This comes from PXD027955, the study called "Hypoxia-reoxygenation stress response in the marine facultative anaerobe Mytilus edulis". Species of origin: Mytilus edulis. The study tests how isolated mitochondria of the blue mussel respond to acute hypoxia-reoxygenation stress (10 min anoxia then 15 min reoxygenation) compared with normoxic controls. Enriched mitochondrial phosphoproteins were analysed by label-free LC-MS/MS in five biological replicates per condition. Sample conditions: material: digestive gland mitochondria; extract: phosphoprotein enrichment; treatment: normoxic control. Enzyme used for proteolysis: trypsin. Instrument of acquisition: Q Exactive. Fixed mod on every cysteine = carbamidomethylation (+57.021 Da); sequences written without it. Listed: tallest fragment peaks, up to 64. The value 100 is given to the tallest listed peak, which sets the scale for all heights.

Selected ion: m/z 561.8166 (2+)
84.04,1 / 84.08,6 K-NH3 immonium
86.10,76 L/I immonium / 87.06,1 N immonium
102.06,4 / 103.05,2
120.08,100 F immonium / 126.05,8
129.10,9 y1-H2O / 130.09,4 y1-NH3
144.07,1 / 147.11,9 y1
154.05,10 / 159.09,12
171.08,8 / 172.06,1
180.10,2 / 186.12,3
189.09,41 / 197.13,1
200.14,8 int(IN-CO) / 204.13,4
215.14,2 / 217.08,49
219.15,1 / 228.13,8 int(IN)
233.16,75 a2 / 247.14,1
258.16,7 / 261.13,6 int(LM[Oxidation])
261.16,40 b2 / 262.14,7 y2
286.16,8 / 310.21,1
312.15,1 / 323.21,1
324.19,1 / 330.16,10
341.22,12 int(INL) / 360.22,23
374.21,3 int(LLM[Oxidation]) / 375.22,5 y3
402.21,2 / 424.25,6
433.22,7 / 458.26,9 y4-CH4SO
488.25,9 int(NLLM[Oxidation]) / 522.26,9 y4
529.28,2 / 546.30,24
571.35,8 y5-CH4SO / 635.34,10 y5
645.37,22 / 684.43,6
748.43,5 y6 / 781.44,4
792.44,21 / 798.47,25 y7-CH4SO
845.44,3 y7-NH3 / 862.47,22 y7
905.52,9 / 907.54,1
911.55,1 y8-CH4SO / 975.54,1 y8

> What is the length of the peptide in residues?
Residues: 9.

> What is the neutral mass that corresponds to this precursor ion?
Taking the proton mass 1.00728 off the m/z and then multiplying by 2 gives 1121.619 Da.

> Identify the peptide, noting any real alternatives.
- FINLLM[Oxidation]IDK [99%]

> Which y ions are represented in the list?
y1, y2, y3, y4, y5, y6, y7 and y8.

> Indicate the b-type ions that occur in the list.
b2.